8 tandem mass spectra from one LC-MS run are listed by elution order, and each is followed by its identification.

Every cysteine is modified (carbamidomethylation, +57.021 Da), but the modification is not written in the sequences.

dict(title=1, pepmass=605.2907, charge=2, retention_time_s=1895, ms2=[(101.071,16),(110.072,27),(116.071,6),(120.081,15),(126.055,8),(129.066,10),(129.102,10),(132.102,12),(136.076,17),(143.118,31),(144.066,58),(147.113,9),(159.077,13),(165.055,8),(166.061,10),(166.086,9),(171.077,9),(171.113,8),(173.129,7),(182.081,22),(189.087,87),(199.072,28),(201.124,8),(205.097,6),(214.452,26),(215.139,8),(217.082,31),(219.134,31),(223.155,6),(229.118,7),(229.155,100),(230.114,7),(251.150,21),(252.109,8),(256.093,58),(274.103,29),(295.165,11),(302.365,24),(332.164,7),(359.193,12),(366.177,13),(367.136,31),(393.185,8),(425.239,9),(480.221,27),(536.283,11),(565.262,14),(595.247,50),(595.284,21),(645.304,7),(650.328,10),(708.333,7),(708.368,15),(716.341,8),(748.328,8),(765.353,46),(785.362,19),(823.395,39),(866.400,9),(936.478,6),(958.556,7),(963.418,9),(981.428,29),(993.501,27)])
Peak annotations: [(132.102, "y(1) +L"), (229.155, "y(2) +P"), (595.284, "y(5) +HND"), (708.368, "y(6) +L"), (823.395, "y(7) +D"), (936.478, "y(8) +I"), (993.501, "y(9) +G"), (217.082, "b(2) +DT"), (274.103, "b(3) +G"), (866.400, "b(8)"), (981.428, "b(9) +D"), (199.072, "b(2)-H2O"), (256.093, "b(3)-H2O"), (963.418, "b(9)-H2O"), (189.087, "a(2)"), (143.118, "GI-CO internal"), (159.077, "TG internal"), (171.113, "GI internal"), (201.124, "ID-CO internal"), (223.155, "LH-CO internal"), (229.118, "ID internal"), (251.150, "LH internal"), (252.109, "HN internal"), (366.177, "DLH internal"), (367.136, "HND internal"), (480.221, "DLHN internal"), (110.072, "imm. H")]
Likeliest peptide: DTGIDLHNDPL (0.99)

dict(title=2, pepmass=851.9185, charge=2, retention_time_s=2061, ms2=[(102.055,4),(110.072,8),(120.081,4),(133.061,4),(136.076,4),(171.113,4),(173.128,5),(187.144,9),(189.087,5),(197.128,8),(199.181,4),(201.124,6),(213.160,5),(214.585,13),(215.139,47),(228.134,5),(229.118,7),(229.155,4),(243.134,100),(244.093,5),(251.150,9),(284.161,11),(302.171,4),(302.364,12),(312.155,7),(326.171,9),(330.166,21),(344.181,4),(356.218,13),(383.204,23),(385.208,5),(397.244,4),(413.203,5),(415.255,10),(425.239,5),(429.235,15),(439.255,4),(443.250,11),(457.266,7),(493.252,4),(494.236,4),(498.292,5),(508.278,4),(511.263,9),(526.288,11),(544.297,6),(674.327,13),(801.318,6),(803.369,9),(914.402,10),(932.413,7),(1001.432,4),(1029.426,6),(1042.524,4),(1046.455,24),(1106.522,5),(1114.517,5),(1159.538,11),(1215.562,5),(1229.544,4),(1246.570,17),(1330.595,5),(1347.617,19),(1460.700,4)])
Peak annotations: [(133.061, "y(1) +N"), (383.204, "y(3) +HL"), (511.263, "y(4) +Q"), (674.327, "y(5) +Y"), (803.369, "y(6) +E"), (932.413, "y(7) +E"), (1046.455, "y(8) +N"), (1159.538, "y(9) +L"), (1246.570, "y(10) +S"), (1347.617, "y(11) +T"), (1460.700, "y(12) +I"), (243.134, "b(2) +LE"), (356.218, "b(3) +I"), (457.266, "b(4) +T"), (544.297, "b(5) +S"), (228.134, "y(2)-H2O"), (229.118, "y(2)-NH3"), (493.252, "y(4)-H2O"), (494.236, "y(4)-NH3"), (914.402, "y(7)-H2O"), (1029.426, "y(8)-NH3"), (1229.544, "y(10)-NH3"), (1330.595, "y(11)-NH3"), (439.255, "b(4)-H2O"), (526.288, "b(5)-H2O"), (215.139, "a(2)"), (173.128, "SL-CO internal"), (189.087, "TS internal"), (201.124, "SL internal"), (244.093, "NE internal"), (251.150, "HL internal"), (284.161, "ITS-H2O internal"), (302.171, "ITS internal"), (326.171, "EIT-H2O internal"), (344.181, "EIT internal"), (415.255, "ITSL internal"), (102.055, "imm. E"), (110.072, "imm. H"), (136.076, "imm. Y")]
Likeliest peptide: LEITSLNEEYQHLN (0.99)

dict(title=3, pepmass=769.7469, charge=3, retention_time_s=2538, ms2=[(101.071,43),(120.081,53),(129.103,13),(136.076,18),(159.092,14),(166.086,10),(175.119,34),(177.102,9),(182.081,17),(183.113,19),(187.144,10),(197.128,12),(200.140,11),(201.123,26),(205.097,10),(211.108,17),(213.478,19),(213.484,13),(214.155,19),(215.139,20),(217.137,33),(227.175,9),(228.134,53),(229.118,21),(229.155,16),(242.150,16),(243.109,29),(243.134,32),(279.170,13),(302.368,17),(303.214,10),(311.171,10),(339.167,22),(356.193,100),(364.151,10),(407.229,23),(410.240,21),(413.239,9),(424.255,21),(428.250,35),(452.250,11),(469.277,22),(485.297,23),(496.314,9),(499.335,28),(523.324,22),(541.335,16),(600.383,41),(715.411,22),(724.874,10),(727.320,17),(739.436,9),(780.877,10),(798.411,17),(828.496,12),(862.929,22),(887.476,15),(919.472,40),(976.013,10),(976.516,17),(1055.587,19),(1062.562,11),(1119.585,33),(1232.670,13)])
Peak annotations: [(175.119, "y(1) +R"), (303.214, "y(2) +K"), (499.335, "y(4) +PV"), (600.383, "y(5) +T"), (715.411, "y(6) +D"), (828.496, "y(7) +I"), (1062.562, "y(9) +SM[Oxidation]"), (1119.585, "y(10) +G"), (1232.670, "y(11) +L"), (724.874, "y(13)++ +SE"), (798.411, "y(14)++ +F"), (862.929, "y(15)++ +E"), (919.472, "y(16)++ +I"), (976.013, "y(17)++ +I"), (228.134, "b(2) +LN"), (356.193, "b(3) +Q"), (469.277, "b(4) +I"), (1055.587, "y(10)-CH4SO"), (887.476, "y(16)-CH4SO++"), (211.108, "b(2)-NH3"), (339.167, "b(3)-NH3"), (452.250, "b(4)-NH3"), (200.140, "a(2)"), (197.128, "PV internal"), (201.123, "ID-CO internal"), (214.155, "QI-CO internal"), (215.139, "IE-CO internal"), (227.175, "II internal"), (229.118, "ID internal"), (242.150, "QI internal"), (243.109, "NQ internal"), (243.134, "IE internal"), (364.151, "EFS internal"), (101.071, "imm. Q"), (120.081, "imm. F"), (976.516, "y(17)++ M+1")]
Likeliest peptide: LNQIIEFSELGSM[Oxidation]IDTPVKR with an M+1 precursor (0.90)

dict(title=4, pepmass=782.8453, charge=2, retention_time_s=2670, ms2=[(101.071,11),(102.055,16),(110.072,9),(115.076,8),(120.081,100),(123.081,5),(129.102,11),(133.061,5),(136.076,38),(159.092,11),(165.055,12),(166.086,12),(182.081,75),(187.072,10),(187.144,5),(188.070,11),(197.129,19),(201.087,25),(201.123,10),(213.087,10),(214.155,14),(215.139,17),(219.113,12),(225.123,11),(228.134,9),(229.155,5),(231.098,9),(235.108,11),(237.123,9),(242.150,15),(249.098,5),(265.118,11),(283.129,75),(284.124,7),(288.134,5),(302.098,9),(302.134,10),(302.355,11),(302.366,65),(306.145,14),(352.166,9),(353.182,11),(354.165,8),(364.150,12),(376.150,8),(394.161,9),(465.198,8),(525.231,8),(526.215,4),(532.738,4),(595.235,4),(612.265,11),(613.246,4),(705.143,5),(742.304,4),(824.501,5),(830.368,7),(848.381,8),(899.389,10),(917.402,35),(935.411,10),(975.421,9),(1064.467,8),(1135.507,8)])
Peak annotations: [(182.081, "y(1) +Y"), (283.129, "y(2) +T"), (242.150, "b(2) +QL"), (848.381, "b(8)"), (935.411, "b(9) +S"), (265.118, "y(2)-H2O"), (394.161, "y(3)-H2O"), (465.198, "y(4)-H2O"), (225.123, "b(2)-NH3"), (353.182, "b(3)-H2O"), (354.165, "b(3)-NH3"), (525.231, "b(5)-H2O"), (526.215, "b(5)-NH3"), (612.265, "b(6)-H2O"), (613.246, "b(6)-NH3"), (830.368, "b(8)-H2O"), (917.402, "b(9)-H2O"), (1064.467, "b(10)-H2O"), (1135.507, "b(11)-H2O"), (101.071, "a(1)"), (214.155, "a(2)"), (187.072, "EG internal"), (201.087, "AE internal"), (213.087, "ET-H2O internal"), (219.113, "FA internal"), (231.098, "ET internal"), (235.108, "SF internal"), (284.124, "AET-H2O internal"), (288.134, "SFA-H2O internal"), (302.098, "EGD internal"), (302.134, "AET internal"), (306.145, "SFA internal"), (102.055, "imm. E"), (120.081, "imm. F"), (136.076, "imm. Y")]
Likeliest peptide: QLEGDSFASFAETY (0.85)

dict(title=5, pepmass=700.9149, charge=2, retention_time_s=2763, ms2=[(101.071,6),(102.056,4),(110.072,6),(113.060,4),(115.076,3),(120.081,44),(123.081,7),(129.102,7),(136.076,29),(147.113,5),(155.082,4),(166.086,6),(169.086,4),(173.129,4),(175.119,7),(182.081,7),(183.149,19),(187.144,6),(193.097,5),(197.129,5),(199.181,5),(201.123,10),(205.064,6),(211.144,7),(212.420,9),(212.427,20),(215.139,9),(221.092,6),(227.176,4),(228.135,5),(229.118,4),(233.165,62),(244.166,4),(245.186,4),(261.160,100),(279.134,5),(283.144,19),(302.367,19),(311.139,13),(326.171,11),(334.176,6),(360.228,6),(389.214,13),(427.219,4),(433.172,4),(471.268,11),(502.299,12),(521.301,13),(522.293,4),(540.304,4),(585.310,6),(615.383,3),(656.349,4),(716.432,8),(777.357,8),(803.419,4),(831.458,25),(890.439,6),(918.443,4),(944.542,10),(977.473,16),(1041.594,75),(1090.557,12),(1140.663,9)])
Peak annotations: [(147.113, "y(1) +K"), (389.214, "y(4) +GGQ"), (502.299, "y(5) +I"), (615.383, "y(6) +I"), (716.432, "y(7) +T"), (831.458, "y(8) +D"), (944.542, "y(9) +I"), (1041.594, "y(10) +P"), (521.301, "y(10)++"), (1140.663, "y(11) +V"), (261.160, "b(2) +IF"), (360.228, "b(3) +V"), (129.102, "y(1)-H2O"), (233.165, "a(2)"), (183.149, "PI-CO internal"), (187.144, "TI-CO internal"), (197.129, "VP internal"), (199.181, "II-CO internal"), (201.123, "ID-CO internal"), (211.144, "PI internal"), (215.139, "TI internal"), (227.176, "II internal"), (228.135, "IGG internal"), (229.118, "ID internal"), (326.171, "PID internal"), (427.219, "PIDT internal"), (540.304, "PIDTI internal"), (101.071, "imm. Q"), (120.081, "imm. F")]
Likeliest peptide: IFVPIDTIIGGQK (0.99)

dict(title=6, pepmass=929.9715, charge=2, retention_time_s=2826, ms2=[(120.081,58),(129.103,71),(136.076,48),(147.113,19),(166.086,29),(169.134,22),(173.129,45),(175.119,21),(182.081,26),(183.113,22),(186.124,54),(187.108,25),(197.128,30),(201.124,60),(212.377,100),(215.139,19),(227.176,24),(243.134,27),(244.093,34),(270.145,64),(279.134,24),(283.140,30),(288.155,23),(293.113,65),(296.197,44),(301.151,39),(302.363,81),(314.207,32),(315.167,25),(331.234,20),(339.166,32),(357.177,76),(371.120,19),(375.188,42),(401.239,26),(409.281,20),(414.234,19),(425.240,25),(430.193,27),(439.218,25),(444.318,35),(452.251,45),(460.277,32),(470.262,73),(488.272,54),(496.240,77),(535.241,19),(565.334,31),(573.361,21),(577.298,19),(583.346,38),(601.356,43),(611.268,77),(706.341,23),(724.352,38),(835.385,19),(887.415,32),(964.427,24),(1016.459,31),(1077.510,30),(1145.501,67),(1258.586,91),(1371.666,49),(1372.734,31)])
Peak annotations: [(182.081, "y(1) +Y"), (439.218, "y(3) +KE"), (496.240, "y(4) +G"), (611.268, "y(5) +D"), (724.352, "y(6) +I"), (887.415, "y(7) +Y"), (1016.459, "y(8) +E"), (1145.501, "y(9) +E"), (1258.586, "y(10) +L"), (1371.666, "y(11) +L"), (201.124, "b(2) +LS"), (288.155, "b(3) +S"), (375.188, "b(4) +S"), (488.272, "b(5) +L"), (601.356, "b(6) +L"), (293.113, "y(2)-H2O"), (706.341, "y(6)-H2O"), (183.113, "b(2)-H2O"), (270.145, "b(3)-H2O"), (357.177, "b(4)-H2O"), (470.262, "b(5)-H2O"), (583.346, "b(6)-H2O"), (173.129, "a(2)"), (460.277, "a(5)"), (573.361, "a(6)"), (186.124, "GK internal"), (215.139, "LE-CO internal"), (227.176, "LL internal"), (243.134, "LE internal"), (296.197, "SLL-H2O internal"), (301.151, "DGK internal"), (314.207, "SLL internal"), (315.167, "GKE internal"), (401.239, "SSLL internal"), (414.234, "IDGK internal"), (430.193, "DGKE internal"), (535.241, "LEEY internal"), (136.076, "imm. Y")]
Likeliest peptide: LSSSLLLEEYIDGKEY (0.99)

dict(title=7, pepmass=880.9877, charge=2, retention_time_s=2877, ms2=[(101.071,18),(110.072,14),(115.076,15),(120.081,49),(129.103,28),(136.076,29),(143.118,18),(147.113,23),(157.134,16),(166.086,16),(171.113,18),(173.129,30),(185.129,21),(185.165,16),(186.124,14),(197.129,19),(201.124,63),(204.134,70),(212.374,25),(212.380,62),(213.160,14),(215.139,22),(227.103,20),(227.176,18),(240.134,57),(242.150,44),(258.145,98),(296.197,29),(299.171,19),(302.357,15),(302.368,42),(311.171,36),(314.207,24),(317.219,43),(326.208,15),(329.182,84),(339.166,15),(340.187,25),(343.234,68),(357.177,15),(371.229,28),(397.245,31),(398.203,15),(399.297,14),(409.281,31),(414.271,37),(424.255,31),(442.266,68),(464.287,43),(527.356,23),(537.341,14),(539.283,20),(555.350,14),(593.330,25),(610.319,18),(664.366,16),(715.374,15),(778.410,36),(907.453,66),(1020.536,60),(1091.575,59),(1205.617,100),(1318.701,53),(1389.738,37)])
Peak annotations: [(147.113, "y(1) +K"), (204.134, "y(2) +G"), (317.219, "y(3) +L"), (464.287, "y(4) +F"), (593.330, "y(5) +E"), (664.366, "y(6) +A"), (778.410, "y(7) +N"), (907.453, "y(8) +E"), (1020.536, "y(9) +I"), (1091.575, "y(10) +A"), (1205.617, "y(11) +N"), (1318.701, "y(12) +L"), (1389.738, "y(13) +A"), (201.124, "b(2) +LS"), (258.145, "b(3) +G"), (371.229, "b(4) +L"), (442.266, "b(5) +A"), (555.350, "b(6) +L"), (129.103, "y(1)-H2O"), (186.124, "y(2)-H2O"), (240.134, "b(3)-H2O"), (424.255, "b(5)-H2O"), (537.341, "b(6)-H2O"), (173.129, "a(2)"), (343.234, "a(4)"), (414.271, "a(5)"), (527.356, "a(6)"), (143.118, "GL-CO internal"), (157.134, "LA-CO internal"), (171.113, "GL internal"), (185.129, "LA internal"), (242.150, "GLA internal"), (299.171, "ALN internal"), (329.182, "SGLA internal"), (339.166, "IEN-H2O internal"), (357.177, "IEN internal"), (120.081, "imm. F")]
Likeliest peptide: LSGLALNAIENAEFLGK with an M+1 precursor (0.99)

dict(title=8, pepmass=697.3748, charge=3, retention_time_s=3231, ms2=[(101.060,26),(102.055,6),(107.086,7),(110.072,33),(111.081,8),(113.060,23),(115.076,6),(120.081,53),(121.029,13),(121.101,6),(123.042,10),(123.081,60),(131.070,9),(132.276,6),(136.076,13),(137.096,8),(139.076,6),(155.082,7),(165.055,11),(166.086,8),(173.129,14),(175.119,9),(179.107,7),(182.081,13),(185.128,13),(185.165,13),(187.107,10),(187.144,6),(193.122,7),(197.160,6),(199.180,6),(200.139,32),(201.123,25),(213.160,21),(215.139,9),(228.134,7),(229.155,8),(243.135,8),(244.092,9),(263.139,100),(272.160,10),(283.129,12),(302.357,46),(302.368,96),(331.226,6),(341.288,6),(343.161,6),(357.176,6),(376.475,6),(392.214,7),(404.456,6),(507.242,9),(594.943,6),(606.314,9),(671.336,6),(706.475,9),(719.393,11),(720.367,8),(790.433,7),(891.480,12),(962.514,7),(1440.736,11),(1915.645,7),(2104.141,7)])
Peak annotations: [(392.214, "y(4)"), (507.242, "y(5) +D"), (606.314, "y(6) +V"), (719.393, "y(7) +L"), (790.433, "y(8) +A"), (891.480, "y(9) +T"), (962.514, "y(10) +A"), (228.134, "b(2) +NI"), (357.176, "b(3) +E"), (200.139, "a(2)"), (102.055, "imm. E")]
Likeliest peptide: NIEEGGSLTIIATALVDTGSK with an M+1 precursor (0.90)

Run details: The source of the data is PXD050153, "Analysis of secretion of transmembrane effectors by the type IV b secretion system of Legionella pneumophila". The sample is from Legionella pneumophila. Digest: trypsin. Spectra were recorded on Q Exactive using HCD fragmentation.